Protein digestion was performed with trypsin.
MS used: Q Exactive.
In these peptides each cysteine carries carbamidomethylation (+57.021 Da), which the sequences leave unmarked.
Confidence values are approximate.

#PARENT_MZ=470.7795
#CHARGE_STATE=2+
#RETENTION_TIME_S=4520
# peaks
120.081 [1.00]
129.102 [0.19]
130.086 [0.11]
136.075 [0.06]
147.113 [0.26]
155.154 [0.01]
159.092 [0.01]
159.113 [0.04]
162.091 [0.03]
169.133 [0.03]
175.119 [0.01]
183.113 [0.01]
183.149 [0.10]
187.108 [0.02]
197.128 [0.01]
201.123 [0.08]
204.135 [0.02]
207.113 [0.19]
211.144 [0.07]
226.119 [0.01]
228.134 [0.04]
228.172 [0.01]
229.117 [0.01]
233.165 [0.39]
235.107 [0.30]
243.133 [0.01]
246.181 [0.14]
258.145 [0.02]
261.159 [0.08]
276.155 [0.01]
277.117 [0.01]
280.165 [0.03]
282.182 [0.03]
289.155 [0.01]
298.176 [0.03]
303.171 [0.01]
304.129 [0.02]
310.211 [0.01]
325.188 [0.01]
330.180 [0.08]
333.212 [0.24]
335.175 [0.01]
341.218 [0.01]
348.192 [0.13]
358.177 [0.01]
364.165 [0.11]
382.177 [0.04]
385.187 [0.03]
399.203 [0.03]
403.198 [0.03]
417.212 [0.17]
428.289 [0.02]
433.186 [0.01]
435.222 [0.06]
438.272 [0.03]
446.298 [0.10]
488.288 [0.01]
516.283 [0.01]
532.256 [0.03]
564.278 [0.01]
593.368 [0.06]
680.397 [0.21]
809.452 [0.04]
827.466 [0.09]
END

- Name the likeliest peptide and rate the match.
  IFSFLSVK, confident

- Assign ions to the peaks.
  * 120.081 = Imm-F
* 129.102 = y1-H2O
* 130.086 = y1-NH3
* 147.113 = y1
* 159.113 = int(SV-CO)
* 183.113 = int(LS-H2O)
* 187.108 = int(SV)
* 201.123 = int(LS)
* 207.113 = int(FS-CO)
* 228.172 = y2-H2O
* 233.165 = a2
* 235.107 = int(FS)
* 246.181 = y2
* 261.159 = b2
* 330.180 = b3-H2O
* 333.212 = y3
* 348.192 = b3
* 364.165 = int(FSF-H2O)
* 382.177 = int(FSF)
* 428.289 = y4-H2O
* 435.222 = int(SFLS)
* 446.298 = y4
* 593.368 = y5
* 680.397 = y6
* 809.452 = y7-H2O
* 827.466 = y7

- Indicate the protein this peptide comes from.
  Cyclic nucleotide binding domain protein (TDE_2437, Q73JP5), residues 43 to 50.

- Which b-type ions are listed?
  b2 and b3.